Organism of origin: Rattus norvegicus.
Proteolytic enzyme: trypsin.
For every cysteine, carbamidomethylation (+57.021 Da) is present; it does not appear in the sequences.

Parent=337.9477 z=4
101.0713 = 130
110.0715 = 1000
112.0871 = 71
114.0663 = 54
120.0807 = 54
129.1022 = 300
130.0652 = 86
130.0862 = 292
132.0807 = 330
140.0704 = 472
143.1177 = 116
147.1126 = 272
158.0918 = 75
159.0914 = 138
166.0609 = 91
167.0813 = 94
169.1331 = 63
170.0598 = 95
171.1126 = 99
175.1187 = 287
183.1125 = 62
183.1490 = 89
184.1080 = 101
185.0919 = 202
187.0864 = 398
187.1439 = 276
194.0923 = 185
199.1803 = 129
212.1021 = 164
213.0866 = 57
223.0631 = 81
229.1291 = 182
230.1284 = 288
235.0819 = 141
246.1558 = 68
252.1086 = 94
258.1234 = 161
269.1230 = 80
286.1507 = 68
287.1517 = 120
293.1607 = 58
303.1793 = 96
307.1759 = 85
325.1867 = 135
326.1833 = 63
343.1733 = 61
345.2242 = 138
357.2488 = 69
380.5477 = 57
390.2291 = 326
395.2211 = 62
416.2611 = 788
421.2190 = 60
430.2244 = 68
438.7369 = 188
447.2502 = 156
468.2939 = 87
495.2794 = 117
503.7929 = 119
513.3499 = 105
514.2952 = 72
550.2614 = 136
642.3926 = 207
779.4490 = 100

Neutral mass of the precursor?
1347.762 Da, which is the difference m/z − 1.00728 multiplied by 4.

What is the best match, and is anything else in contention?
QTLLNHERPIK
ID confidence: 99%
Alternative assignments: none found

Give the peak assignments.
110.0715 H immonium, 390.2291 y6++, 129.1022 y1-H2O, 130.0862 y1-NH3, 147.1126 y1, 642.3926 y5, 438.7369 y7-NH3++, 212.1021 b2-H2O, 447.2502 y7++, 325.1867 b3-H2O, 101.0713 a1, 503.7929 y8++, 495.2794 y8-NH3++, 513.3499 y4, 779.4490 y6, 112.0871 R-NH3 immonium, 357.2488 y3, 213.0866 b2-NH3